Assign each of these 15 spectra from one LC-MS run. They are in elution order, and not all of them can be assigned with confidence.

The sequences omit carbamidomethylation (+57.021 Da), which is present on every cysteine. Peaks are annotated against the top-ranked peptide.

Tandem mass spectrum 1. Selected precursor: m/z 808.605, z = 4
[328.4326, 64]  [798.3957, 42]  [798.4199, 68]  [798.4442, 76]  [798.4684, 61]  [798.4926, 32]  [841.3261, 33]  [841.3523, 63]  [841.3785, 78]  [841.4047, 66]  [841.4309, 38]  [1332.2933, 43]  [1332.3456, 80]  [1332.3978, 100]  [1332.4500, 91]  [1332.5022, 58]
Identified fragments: none
Candidate peptides: none found
Precursor neutral mass: 3230.391 Da

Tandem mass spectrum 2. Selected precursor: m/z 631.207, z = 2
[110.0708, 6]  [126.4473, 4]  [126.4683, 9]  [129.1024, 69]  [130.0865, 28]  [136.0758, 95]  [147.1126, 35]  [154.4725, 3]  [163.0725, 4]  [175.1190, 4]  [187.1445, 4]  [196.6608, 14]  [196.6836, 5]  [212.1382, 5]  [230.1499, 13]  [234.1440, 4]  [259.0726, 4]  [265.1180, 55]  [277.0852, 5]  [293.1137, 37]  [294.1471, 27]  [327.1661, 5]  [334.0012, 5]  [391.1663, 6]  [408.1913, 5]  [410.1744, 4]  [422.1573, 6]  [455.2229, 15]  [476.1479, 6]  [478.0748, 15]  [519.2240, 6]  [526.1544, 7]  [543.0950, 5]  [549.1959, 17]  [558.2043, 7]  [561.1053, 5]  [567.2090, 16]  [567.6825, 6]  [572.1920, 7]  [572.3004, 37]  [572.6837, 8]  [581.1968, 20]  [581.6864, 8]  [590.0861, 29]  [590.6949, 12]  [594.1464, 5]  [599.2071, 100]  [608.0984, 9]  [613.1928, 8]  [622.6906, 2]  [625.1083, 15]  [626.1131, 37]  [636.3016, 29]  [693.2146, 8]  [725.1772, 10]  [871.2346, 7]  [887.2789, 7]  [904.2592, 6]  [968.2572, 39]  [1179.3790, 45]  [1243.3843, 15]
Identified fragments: none
Candidate peptides: none found
Precursor neutral mass: 1260.399 Da

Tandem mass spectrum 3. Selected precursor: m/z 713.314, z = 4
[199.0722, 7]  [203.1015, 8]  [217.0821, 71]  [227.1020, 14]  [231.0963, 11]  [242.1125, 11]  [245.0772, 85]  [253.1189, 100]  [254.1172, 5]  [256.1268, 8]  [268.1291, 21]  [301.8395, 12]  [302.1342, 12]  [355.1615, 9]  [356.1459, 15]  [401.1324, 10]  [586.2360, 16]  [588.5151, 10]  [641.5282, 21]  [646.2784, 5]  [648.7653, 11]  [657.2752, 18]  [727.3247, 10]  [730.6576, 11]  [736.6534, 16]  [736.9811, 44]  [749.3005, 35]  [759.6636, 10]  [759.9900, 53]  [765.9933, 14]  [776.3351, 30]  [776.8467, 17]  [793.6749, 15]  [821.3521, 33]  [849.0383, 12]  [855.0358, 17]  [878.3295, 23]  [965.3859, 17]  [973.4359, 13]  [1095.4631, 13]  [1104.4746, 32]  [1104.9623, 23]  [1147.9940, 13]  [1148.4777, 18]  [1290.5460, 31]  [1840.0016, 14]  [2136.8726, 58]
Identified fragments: none
Candidate peptides: no confident match
Precursor neutral mass: 2849.227 Da

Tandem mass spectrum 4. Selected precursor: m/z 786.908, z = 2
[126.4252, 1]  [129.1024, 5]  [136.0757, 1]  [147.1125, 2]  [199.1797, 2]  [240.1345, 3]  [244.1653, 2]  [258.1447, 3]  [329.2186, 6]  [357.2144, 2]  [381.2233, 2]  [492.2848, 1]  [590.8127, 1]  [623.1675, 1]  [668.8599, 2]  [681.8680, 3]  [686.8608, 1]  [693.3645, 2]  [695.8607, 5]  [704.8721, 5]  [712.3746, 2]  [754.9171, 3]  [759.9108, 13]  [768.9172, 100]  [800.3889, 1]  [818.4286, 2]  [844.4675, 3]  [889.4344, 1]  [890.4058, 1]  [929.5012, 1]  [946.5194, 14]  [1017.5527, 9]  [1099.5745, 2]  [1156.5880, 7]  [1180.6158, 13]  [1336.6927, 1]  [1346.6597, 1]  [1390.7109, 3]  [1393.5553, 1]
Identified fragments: none
Candidate peptides: no reliable match
Precursor neutral mass: 1571.801 Da

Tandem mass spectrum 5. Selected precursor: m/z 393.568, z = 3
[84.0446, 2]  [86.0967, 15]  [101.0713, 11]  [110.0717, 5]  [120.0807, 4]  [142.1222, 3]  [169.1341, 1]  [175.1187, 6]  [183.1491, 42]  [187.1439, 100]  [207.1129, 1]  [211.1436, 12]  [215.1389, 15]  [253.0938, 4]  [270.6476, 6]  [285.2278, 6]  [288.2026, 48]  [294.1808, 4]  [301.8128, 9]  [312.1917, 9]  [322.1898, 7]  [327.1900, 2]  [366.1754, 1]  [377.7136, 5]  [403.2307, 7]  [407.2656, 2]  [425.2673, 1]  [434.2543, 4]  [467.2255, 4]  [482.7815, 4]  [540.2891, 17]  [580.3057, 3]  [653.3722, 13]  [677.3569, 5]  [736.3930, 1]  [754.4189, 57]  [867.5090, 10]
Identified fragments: 175.1187 -> y_1, 754.4189 -> y_7, 377.7136 -> y_7^2, 867.5090 -> y_8, 434.2543 -> y_8^2, 312.1917 -> b_3, 294.1808 -> b_3-18, 407.2656 -> b_4-18, 86.0967 -> Imm-L/I
Candidate peptides:
1. TPIIDAKAPPR (uncertain)
Precursor neutral mass: 1177.682 Da

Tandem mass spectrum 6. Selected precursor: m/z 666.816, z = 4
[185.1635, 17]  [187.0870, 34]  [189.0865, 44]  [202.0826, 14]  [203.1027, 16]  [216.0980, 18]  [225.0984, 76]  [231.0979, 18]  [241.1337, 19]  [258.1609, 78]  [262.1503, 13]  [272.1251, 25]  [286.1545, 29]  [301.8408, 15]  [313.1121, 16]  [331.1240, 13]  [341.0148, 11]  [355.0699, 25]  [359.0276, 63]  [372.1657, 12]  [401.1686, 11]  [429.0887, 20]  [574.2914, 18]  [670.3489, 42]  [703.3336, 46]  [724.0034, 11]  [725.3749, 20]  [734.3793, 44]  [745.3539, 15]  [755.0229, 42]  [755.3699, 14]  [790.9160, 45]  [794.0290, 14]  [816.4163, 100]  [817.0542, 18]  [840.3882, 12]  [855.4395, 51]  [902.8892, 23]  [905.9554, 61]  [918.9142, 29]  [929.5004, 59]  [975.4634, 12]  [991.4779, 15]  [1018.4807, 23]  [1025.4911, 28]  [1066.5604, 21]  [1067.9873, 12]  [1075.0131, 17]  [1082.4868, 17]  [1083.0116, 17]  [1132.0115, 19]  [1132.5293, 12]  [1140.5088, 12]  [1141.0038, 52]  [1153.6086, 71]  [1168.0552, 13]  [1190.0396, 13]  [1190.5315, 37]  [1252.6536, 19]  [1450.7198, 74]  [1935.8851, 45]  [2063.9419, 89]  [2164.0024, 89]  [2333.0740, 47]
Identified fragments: none
Candidate peptides: no reliable match
Precursor neutral mass: 2663.235 Da
Part of the spectrum fits: STTEIQSVSHIIEENGVR/3 at m/z 667.01, with 189.0865 -> b_2, 574.2914 -> y_5, 703.3336 -> y_6, 816.4163 -> y_7, 929.5004 -> y_8, 1066.5604 -> y_9

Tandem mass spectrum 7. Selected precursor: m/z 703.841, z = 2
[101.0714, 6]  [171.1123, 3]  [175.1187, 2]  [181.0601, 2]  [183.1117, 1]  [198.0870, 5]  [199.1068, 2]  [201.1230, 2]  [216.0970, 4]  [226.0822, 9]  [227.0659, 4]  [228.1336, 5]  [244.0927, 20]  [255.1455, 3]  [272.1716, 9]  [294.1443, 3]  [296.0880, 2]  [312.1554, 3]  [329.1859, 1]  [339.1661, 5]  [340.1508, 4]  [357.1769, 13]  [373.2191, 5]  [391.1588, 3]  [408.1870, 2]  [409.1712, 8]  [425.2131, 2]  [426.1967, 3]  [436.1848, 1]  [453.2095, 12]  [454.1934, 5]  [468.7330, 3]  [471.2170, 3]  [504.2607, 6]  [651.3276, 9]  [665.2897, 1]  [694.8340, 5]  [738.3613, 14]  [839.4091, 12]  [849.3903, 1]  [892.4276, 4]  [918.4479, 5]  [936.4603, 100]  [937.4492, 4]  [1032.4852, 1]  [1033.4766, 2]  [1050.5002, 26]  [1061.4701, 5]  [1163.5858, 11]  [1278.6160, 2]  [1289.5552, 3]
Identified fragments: none
Candidate peptides: no confident match
Precursor neutral mass: 1405.667 Da

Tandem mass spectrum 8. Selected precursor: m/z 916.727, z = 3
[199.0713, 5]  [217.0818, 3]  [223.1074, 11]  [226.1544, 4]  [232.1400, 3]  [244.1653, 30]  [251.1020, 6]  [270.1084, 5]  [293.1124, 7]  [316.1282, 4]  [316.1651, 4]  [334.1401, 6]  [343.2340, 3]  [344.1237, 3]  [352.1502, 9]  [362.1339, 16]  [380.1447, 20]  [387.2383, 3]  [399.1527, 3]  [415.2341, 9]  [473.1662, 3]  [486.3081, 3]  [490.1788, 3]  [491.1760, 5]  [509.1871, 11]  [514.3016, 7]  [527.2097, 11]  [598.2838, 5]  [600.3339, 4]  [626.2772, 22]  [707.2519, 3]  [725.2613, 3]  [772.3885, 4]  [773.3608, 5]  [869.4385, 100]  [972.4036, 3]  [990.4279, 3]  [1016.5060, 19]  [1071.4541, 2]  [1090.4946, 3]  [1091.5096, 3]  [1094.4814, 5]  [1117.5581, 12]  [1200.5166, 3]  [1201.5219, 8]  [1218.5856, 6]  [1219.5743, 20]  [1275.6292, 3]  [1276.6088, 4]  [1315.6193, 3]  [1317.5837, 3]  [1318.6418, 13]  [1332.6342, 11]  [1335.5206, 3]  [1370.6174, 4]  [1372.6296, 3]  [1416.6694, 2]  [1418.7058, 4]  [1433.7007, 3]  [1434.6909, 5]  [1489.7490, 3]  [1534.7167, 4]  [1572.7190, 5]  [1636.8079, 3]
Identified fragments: none
Candidate peptides: none found
Precursor neutral mass: 2747.159 Da

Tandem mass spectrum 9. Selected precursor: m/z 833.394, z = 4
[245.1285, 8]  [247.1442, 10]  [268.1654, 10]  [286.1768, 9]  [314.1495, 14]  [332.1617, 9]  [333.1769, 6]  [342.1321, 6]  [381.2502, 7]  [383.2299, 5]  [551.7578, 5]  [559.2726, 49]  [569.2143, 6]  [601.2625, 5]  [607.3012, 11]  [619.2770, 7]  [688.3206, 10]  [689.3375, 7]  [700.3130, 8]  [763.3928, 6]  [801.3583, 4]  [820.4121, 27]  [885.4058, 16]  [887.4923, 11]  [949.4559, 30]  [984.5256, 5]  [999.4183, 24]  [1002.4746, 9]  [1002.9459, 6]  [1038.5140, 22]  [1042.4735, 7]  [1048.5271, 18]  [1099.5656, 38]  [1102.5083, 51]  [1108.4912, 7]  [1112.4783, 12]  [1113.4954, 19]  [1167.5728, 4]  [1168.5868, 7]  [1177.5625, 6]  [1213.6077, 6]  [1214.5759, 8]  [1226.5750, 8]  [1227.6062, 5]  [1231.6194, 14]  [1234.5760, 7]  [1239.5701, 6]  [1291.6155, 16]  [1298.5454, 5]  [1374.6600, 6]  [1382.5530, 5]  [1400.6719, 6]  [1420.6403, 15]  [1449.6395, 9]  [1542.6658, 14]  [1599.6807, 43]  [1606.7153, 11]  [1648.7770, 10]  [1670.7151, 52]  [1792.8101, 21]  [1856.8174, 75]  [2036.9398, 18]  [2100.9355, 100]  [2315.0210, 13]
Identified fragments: none
Candidate peptides: unidentified
Precursor neutral mass: 3329.547 Da
Part of the spectrum fits: VVSLTTTNAETNPFSVAAECHPAM[+15.9949]VEPEDAK/4 at m/z 833.64, with 286.1768 -> b_3, 333.1769 -> y_3, 559.2726 -> y_5, 1102.5083 -> y_10, 1231.6194 -> b_12, 1239.5701 -> y_11, 1599.6807 -> y_14, 1670.7151 -> y_15, 1856.8174 -> y_17, 2100.9355 -> y_19

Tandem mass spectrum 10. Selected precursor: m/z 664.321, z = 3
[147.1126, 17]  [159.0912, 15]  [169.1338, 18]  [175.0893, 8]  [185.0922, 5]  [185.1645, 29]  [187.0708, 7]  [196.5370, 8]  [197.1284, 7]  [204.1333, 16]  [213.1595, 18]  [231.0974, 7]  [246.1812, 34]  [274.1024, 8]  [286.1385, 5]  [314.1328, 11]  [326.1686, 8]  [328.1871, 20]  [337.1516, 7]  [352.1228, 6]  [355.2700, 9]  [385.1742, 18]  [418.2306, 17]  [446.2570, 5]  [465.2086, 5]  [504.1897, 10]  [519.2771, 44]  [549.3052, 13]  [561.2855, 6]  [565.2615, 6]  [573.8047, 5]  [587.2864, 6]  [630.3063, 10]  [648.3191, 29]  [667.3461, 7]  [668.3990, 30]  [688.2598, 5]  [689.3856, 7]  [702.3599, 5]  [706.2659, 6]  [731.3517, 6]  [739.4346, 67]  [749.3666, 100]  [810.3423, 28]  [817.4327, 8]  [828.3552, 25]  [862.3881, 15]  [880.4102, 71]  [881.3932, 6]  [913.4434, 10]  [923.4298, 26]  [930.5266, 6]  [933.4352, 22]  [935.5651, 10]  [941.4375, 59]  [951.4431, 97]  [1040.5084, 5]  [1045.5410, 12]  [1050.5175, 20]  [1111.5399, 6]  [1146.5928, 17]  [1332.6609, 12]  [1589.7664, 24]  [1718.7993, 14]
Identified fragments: none
Candidate peptides: no reliable match
Precursor neutral mass: 1989.941 Da
Part of the spectrum fits: KLLPSEAPVEGEAWTDIQKDIEGK/4 at m/z 664.10, with 147.1126 -> y_1, 204.1333 -> y_2, 355.2700 -> b_3, 561.2855 -> y_5, 668.3990 -> b_6, 689.3856 -> y_6, 739.4346 -> b_7, 930.5266 -> y_8, 1146.5928 -> y_10

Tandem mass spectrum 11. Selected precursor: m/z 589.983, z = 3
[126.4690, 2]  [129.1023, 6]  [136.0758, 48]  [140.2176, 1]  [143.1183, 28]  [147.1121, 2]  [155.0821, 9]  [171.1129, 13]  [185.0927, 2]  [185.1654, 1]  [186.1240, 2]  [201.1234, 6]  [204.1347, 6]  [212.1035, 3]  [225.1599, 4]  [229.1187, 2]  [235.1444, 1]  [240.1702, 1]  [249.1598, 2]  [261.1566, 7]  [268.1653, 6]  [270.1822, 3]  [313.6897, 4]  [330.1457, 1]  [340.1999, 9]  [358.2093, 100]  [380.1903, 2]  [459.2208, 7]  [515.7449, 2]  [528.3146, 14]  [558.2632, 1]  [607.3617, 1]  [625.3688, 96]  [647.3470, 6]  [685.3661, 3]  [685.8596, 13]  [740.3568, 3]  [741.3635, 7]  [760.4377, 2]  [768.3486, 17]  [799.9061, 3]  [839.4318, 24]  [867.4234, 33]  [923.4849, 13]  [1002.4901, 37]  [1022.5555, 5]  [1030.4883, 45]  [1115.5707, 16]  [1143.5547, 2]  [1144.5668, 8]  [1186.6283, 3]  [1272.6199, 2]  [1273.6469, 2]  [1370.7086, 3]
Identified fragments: none
Candidate peptides: no confident match
Precursor neutral mass: 1766.927 Da

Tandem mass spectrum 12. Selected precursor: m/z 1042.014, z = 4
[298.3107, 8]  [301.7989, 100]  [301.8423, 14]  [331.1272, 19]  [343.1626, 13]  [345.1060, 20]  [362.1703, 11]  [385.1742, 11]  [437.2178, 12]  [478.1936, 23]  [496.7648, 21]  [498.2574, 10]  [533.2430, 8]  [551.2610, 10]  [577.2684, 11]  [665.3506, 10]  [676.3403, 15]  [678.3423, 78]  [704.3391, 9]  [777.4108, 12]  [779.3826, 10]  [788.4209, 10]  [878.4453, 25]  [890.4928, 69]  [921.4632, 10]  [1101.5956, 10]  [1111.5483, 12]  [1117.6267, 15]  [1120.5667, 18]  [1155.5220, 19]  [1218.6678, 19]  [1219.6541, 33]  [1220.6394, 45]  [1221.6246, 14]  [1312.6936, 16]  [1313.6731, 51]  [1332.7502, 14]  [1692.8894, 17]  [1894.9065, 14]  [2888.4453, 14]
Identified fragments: none
Candidate peptides: unassigned
Precursor neutral mass: 4164.027 Da
Part of the spectrum fits: FLMSSGELTNILVSTDVTR/2 at m/z 1042.04, with 678.3423 -> y_6, 777.4108 -> y_7, 890.4928 -> y_8, 1117.6267 -> y_10, 1218.6678 -> y_11

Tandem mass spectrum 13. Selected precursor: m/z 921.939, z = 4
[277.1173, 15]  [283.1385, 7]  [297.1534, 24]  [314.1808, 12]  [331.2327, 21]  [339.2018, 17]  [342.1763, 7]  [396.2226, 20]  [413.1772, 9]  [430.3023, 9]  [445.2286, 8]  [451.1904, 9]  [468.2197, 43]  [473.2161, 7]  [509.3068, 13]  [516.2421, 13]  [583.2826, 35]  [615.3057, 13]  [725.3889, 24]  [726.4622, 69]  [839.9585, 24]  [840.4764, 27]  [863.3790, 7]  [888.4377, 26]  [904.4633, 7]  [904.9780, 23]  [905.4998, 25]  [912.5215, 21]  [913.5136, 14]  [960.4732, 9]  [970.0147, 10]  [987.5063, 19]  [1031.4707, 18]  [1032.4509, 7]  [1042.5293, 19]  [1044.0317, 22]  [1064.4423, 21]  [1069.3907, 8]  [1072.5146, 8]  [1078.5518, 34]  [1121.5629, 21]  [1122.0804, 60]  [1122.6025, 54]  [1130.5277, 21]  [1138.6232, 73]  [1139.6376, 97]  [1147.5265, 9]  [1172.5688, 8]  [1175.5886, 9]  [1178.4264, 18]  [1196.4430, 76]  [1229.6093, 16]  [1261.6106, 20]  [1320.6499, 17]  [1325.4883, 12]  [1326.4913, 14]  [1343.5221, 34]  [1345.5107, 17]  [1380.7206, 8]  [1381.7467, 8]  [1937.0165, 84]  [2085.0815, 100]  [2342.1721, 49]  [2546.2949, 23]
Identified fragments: none
Candidate peptides: unassigned
Precursor neutral mass: 3683.727 Da

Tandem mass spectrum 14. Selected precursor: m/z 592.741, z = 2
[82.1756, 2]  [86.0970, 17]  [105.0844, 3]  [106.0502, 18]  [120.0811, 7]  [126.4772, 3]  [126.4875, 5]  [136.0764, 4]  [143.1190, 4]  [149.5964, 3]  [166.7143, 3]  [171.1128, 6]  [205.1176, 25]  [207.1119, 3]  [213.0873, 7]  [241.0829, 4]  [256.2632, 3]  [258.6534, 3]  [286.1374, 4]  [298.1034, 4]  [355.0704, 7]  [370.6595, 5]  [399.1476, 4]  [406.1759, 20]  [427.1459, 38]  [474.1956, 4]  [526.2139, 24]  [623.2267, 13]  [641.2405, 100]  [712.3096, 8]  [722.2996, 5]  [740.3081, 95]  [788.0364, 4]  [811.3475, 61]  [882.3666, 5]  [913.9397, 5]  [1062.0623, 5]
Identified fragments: none
Candidate peptides: no confident match
Precursor neutral mass: 1183.467 Da

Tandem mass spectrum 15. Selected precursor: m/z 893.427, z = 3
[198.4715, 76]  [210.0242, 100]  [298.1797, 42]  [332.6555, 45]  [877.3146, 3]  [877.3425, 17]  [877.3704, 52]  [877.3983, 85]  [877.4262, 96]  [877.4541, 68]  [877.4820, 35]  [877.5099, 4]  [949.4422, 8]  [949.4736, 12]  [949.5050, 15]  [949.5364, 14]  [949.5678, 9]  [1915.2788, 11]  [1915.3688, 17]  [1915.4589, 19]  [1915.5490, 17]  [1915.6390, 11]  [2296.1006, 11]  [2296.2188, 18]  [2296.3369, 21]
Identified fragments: none
Candidate peptides: no reliable match
Precursor neutral mass: 2677.259 Da

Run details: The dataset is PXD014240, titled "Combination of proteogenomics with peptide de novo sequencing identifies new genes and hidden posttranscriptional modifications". The origin of the sample is Sordaria macrospora. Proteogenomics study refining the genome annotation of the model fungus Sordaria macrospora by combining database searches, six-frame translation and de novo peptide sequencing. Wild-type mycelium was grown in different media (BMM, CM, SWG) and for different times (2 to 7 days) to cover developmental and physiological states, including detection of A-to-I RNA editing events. Sample details: strain: R19027 (wild type); genotype: wild type; genome: PRJNA391581; material: mycelium; time: 7 days; medium: BMM liquid medium; method: trypsin digestion, pH 8. Digested with trypsin.